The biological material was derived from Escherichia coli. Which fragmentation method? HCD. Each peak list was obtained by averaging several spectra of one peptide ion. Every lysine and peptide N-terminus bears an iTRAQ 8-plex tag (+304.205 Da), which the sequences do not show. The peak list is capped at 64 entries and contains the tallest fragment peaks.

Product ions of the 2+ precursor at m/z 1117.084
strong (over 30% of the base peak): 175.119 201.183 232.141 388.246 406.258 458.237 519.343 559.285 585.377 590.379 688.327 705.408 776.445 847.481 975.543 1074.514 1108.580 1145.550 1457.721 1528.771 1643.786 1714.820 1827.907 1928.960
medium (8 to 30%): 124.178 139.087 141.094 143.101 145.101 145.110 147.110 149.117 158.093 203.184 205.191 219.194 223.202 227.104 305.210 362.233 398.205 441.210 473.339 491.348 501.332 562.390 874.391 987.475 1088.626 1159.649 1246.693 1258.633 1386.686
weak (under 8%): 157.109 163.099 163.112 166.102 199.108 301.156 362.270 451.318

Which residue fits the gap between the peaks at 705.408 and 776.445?
Difference 71.037, in line with alanine (A) (residue mass 71.037).

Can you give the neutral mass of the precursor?
2232.153 Da; that is (m/z − 1.00728) times 2.

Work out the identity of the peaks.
{"y1-18": 157.109, "y1-17": 158.093, "y1": 175.119, "internal TP": 199.108, "internal PE": 227.104, "y2": 232.141, "tag ion": 305.210, "b1": 406.258, "y4-17": 441.210, "y4": 458.237, "a2": 491.348, "b2-18": 501.332, "b2": 519.343, "y5": 559.285, "a3": 562.390, "b3": 590.379, "y6": 688.327, "b4": 705.408, "b5": 776.445, "b6": 847.481, "y8": 874.391, "b7": 975.543, "y9": 987.475, "y10": 1074.514, "b8": 1088.626, "precursor-17^2+": 1108.580, "y11": 1145.550, "b9": 1159.649, "b10": 1246.693, "y12": 1258.633, "y13": 1386.686, "y14": 1457.721, "y15": 1528.771, "y16": 1643.786, "y17": 1714.820, "y18": 1827.907}

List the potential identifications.
TLADAAQLASLADETPEGR, 99%